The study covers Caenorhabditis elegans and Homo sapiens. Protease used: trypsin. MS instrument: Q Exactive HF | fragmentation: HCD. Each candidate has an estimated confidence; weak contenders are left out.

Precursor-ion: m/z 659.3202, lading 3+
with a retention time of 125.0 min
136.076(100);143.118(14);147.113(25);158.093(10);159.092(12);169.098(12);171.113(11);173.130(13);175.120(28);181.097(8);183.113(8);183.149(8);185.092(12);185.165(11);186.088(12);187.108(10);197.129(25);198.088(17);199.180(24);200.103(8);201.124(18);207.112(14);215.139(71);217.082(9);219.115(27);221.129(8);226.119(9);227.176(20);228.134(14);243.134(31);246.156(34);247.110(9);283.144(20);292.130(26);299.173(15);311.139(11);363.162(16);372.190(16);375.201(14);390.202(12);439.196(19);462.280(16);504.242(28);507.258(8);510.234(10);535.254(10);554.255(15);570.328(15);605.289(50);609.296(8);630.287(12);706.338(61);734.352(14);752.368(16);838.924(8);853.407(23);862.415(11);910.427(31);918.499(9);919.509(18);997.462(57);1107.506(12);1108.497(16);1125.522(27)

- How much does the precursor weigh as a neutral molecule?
  Neutral mass = 3 × (m/z − 1.00728) = 1974.939 Da.

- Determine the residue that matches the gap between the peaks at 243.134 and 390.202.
  They sit 147.068 apart, and that matches phenylalanine (F) (residue mass 147.068).

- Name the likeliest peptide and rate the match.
  EIFYQAVQSGFTTEEAR
Probability correct: 99%
Alternatives: n/a

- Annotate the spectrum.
  y1 (175.120); y2 (246.156); y3 (375.201); y4 (504.242); y5 (605.289); y6 (706.338); y7 (853.407); y8 (910.427); y9 (997.462); y10 (1125.522); b2 (243.134); b3 (390.202); b6 (752.368); y1-NH3 (158.093); y10-H2O (1107.506); y10-NH3 (1108.497); y10-H2O++ (554.255); b3-H2O (372.190); b4-H2O (535.254); b6-H2O (734.352); a2 (215.139); int(AV-CO) (143.118); int(AV) (171.113); int(QA) (200.103); int(VQ) (228.134); int(FY-CO) (283.144); int(YQ) (292.130); int(QAV) (299.173); int(FY) (311.139); int(FYQ) (439.196); int(FYQA) (510.234); Imm-Y (136.076)

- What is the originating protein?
  Small ribosomal subunit protein mS31 (mrps-31, Q09261, Caenorhabditis elegans), residues 135 to 151.

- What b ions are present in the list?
  b2, b3 and b6.

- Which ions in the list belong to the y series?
  y1, y2, y3, y4, y5, y6, y7, y8, y9 and y10.

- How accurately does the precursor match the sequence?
  Calculated m/z 659.3181 implies an error of +3.3 ppm.